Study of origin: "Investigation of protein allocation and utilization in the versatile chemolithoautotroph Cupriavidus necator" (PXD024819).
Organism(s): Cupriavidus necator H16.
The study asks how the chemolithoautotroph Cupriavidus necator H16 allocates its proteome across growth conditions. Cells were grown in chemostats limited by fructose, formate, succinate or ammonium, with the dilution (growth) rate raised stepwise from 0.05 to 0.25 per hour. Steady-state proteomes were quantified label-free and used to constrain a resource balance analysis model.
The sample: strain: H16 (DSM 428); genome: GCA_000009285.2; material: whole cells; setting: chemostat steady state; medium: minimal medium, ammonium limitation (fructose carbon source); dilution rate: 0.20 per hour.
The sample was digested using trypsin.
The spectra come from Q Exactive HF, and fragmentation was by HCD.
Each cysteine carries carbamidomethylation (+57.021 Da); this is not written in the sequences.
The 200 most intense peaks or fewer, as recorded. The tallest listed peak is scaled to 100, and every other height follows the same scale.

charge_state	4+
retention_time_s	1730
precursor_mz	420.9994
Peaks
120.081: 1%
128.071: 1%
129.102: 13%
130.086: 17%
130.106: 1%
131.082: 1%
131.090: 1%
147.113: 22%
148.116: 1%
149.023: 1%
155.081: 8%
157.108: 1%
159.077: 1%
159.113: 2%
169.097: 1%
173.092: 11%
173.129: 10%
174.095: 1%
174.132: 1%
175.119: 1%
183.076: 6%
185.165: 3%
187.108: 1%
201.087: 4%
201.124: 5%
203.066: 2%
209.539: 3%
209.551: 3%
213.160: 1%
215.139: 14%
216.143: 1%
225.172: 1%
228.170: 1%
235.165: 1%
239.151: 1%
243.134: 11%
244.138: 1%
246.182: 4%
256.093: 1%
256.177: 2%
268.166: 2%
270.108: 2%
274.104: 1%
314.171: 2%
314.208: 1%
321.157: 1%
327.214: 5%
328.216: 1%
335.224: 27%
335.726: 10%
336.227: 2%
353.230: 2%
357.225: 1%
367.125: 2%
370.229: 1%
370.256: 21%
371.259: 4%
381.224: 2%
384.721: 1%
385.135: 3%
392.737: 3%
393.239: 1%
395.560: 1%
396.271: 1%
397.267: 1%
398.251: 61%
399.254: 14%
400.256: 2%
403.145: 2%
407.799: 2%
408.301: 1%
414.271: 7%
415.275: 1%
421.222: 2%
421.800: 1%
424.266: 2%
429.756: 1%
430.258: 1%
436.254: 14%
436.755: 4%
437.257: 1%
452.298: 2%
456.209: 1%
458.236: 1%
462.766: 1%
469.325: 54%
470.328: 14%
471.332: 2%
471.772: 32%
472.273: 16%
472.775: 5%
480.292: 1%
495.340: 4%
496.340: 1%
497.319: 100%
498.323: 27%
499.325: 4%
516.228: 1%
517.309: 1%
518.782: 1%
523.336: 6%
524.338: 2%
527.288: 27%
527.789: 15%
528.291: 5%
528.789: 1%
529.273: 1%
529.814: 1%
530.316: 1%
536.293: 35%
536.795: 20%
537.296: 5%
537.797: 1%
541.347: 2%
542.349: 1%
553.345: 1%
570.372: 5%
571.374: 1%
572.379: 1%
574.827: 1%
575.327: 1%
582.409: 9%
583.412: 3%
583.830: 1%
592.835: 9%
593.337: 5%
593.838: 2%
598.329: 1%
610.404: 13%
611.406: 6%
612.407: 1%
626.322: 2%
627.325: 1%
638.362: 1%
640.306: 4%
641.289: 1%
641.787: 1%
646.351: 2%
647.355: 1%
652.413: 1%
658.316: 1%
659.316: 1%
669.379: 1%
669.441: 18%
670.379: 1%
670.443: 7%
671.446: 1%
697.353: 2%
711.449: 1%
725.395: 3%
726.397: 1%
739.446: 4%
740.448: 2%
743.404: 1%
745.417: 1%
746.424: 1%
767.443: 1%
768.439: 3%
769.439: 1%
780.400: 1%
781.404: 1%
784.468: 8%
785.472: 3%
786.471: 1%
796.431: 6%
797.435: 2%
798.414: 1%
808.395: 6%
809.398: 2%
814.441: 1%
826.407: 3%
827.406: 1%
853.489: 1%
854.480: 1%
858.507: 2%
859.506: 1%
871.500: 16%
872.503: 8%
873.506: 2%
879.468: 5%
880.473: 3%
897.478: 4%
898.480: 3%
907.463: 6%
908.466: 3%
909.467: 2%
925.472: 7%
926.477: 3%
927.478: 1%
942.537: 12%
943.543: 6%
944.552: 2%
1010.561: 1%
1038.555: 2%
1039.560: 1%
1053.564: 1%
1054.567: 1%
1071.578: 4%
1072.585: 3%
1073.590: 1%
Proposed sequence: RLGAVIEASDVRPAVK, probability 0.99
Formula: C73H129N23O22
Calculated monoisotopic mass: 1679.9683 Da
Precursor error: +0.1 ppm
Explained intensity: 83%
Stretches of unproven order: R1-G3
Ions assigned: 129.102 (y1-H2O), 130.086 (y1-NH3), 130.106 (y1-H2O M+1), 131.082 (internal AS-CO), 131.090 (y1-NH3 M+1), 147.113 (y1), 148.116 (y1 M+1), 159.077 (internal AS), 159.113 (y3^2+), 169.097 (internal PA), 173.092 (internal EA-CO), 174.095 (internal EA-CO M+1), 183.076 (internal EA-H2O), 185.165 (internal VI-CO), 201.087 (internal EA), 203.066 (internal SD), 213.160 (internal VI), 215.139 (internal IE-CO), 216.143 (internal IE-CO M+1), 228.170 (y2-H2O), 243.134 (internal IE), 244.138 (internal IE M+1), 246.182 (y2), 256.093 (internal ASD-H2O), 256.177 (internal VR), 268.166 (internal PAV), 274.104 (internal ASD), 314.171 (internal IEA), 327.214 (b3), 328.216 (b3 M+1), 335.224 (y6^2+), 335.726 (y6^2+ M+1), 336.227 (y6^2+ M+2), 353.230 (internal VRP), 370.229 (b7^2+), 370.256 (a4), 371.259 (a4 M+1), 381.224 (b4-NH3), 392.737 (y7^2+), 393.239 (y7^2+ M+1), 395.560 (y11^3+), 398.251 (b4), 399.254 (b4 M+1), 400.256 (b4 M+2), 403.145 (internal EASD), 414.271 (y4), 415.275 (y4 M+1), 424.266 (internal VRPA), 436.254 (y8^2+), 436.755 (y8^2+ M+1), 437.257 (y8^2+ M+2), 458.236 (internal SDVR), 462.766 (y9-H2O^2+), 469.325 (a5), 470.328 (a5 M+1), 471.332 (a5 M+2), 471.772 (y9^2+), 472.273 (y9^2+ M+1), 472.775 (y9^2+ M+2), 480.292 (b5-NH3), 497.319 (b5), 498.323 (b5 M+1), 499.325 (b5 M+2), 527.288 (y10-H2O^2+), 527.789 (y10-H2O^2+ M+1), 528.291 (y10-H2O^2+ M+2), 528.789 (y10-H2O^2+ M+3), 536.293 (y10^2+), 536.795 (y10^2+ M+1), 537.296 (y10^2+ M+2), 537.797 (y10^2+ M+3), 553.345 (y5-NH3), 570.372 (y5), 571.374 (y5 M+1), 582.409 (a6), 583.412 (a6 M+1), 583.830 (y11-H2O^2+), 592.835 (y11^2+), 593.337 (y11^2+ M+1), 593.838 (y11^2+ M+2), 610.404 (b6), 611.406 (b6 M+1), 612.407 (b6 M+2), 652.413 (y6-NH3), 669.379 (y13-NH3^2+), 669.441 (y6), 670.443 (y6 M+1), 671.446 (y6 M+2), 711.449 (a7), 739.446 (b7), 740.448 (b7 M+1), 767.443 (y7-NH3), 784.468 (y7), 785.472 (y7 M+1), 786.471 (y7 M+2), 853.489 (y8-H2O), 854.480 (y8-NH3), 871.500 (y8), 872.503 (y8 M+1), 873.506 (y8 M+2), 942.537 (y9), 943.543 (y9 M+1), 944.552 (y9 M+2), 1053.564 (y10-H2O), 1054.567 (y10-H2O M+1), 1071.578 (y10), 1072.585 (y10 M+1), 1073.590 (y10 M+2)